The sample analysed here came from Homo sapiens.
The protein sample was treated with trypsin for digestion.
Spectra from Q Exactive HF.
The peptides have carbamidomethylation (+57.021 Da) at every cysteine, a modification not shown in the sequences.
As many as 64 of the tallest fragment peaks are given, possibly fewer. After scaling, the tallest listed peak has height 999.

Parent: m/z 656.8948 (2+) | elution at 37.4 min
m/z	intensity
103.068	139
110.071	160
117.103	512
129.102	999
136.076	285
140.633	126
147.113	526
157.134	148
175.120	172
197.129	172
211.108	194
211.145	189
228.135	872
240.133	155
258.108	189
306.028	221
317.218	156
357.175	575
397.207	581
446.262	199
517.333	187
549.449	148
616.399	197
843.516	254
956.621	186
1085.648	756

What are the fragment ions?
ion	m/z
y1	147.113
y4	517.333
y5	616.399
y7	843.516
y8	956.621
y9	1085.648
b2	228.135
b3	357.175
y1-H2O	129.102
b2-NH3	211.108
int. QE	258.108

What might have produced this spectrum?
VQEIQVVKLEK
Certainty: 99%
Other possibilities: none in contention